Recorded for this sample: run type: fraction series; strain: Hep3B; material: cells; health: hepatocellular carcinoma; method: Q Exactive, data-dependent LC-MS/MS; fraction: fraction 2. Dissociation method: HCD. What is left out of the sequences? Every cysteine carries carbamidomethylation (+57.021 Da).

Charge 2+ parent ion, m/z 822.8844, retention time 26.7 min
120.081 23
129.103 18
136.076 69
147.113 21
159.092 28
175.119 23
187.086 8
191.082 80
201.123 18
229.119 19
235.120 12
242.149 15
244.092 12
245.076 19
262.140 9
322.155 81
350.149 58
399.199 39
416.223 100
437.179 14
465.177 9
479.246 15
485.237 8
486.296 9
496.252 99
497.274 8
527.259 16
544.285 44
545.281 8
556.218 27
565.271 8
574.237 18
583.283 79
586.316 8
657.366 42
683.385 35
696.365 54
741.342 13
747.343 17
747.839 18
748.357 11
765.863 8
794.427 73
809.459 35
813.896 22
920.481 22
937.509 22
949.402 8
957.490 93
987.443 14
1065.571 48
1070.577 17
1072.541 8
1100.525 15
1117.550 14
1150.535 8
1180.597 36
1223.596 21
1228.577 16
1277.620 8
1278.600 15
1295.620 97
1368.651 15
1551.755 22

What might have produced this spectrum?
YWDN(+0.98)GAQIISPHDK
Estimated confidence: 99%

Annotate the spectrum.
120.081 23 ?
129.103 18 y1-H2O
136.076 69 imm Y
147.113 21 y1
159.092 28 imm W
175.119 23 ?
187.086 8 ?
191.082 80 ?
201.123 18 internal IS
229.119 19 ?
235.120 12 internal PH
242.149 15 internal QI
244.092 12 internal N(+0.98)GA
245.076 19 ?
262.140 9 y2
322.155 81 a2
350.149 58 b2
399.199 39 y3
416.223 100 ?
437.179 14 a3
465.177 9 b3
479.246 15 ?
485.237 8 ?
486.296 9 ?
496.252 99 y4
497.274 8 ?
527.259 16 ?
544.285 44 ?
545.281 8 ?
556.218 27 ?
565.271 8 y5-H2O
574.237 18 ?
583.283 79 y5
586.316 8 ?
657.366 42 ?
683.385 35 ?
696.365 54 y6
741.342 13 y13 2+
747.343 17 ?
747.839 18 ?
748.357 11 ?
765.863 8 ?
794.427 73 ?
809.459 35 y7
813.896 22 ?
920.481 22 y8-NH3
937.509 22 y8
949.402 8 b8
957.490 93 ?
987.443 14 ?
1065.571 48 y10
1070.577 17 ?
1072.541 8 ?
1100.525 15 ?
1117.550 14 ?
1150.535 8 ?
1180.597 36 y11
1223.596 21 ?
1228.577 16 b11-H2O
1277.620 8 y12-H2O
1278.600 15 y12-NH3
1295.620 97 y12
1368.651 15 ?
1551.755 22 ?
Probable second peptide in the scan: LDEDTIYHLQPSGR (2+, m/z 822.41): 175.119 y1, 229.119 b2, 416.223 y4, 544.285 y5, 574.237 b5, 657.366 y6, 794.427 y7, 957.490 y8, 987.443 b8, 1070.577 y9, 1100.525 b9